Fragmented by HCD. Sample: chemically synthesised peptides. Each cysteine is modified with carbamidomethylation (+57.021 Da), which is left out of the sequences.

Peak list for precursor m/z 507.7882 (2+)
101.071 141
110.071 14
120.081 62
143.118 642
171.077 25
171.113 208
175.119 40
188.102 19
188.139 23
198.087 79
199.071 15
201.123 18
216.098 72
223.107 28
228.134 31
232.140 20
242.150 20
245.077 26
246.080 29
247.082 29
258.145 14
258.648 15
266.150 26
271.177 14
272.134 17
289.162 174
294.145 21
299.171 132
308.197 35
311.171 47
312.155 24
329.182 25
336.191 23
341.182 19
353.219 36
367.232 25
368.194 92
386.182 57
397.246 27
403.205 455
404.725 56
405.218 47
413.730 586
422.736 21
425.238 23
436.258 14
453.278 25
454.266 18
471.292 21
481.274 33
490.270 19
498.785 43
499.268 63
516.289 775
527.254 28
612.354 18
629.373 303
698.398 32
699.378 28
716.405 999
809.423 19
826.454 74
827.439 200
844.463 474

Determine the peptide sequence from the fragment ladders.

The precursor ion at m/z 507.7882 carries charge 2+, so its neutral mass is 1013.562 Da.

y series | from C-terminus | start H2O + H+ (19.018):
y1 175.119: +156.101 = R
y2 232.140: +57.021 = G
y3 289.162: +57.022 = G
y4 403.205: +114.043 = N
y5 516.289: +113.084 = L/I
y6 629.373: +113.084 = L/I
y7 716.405: +87.032 = S
y8 844.463: +128.058 = Q
From: last y ion; to: whole peptide (MH+); difference: 170.11 = a gap that fits A + V, or G + L/I (order open)

b ladder, read from the N-terminal end, beginning with a proton (1.007):
b2 171.113: +170.106 = a gap that fits A + V, or G + L/I (order open)
b3 299.171: +128.058 = Q

Putting the steps together: <gap 170.106>QSLLNGGR. This is not a full sequence. L = Leu or Ile.

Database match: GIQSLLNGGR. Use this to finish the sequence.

GI weighs 170.106, for the gap of 170.106.
Total: 1013.562 Da calculated, 1013.562 Da from the precursor.

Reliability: 99%
Annotated peaks:
y1 +R 175.119
y2 +G 232.140
y3 +G 289.162
y4 +N 403.205
y5 +L 516.289
y5^2+ 258.648
y6 +L 629.373
y7 +S 716.405
y8 +Q 844.463
y8^2+ 422.736
b2 +GI 171.113
b3 +Q 299.171
y3-NH3 272.134
y4-NH3 386.182
y7-H2O 698.398
y7-NH3 699.378
y8-H2O 826.454
y8-NH3 827.439
y8-H2O^2+ 413.730
b4-H2O 368.194
b5-H2O 481.274
a2 143.118
a3 271.177
parent-H2O^2+ 498.785
int(QS-CO) 188.102
int(QS-H2O) 198.087
int(SL) 201.123
int(QS) 216.098
int(LN) 228.134
int(IQ) 242.150
int(IQS-H2O) 311.171
int(IQS) 329.182
immonium Q 101.071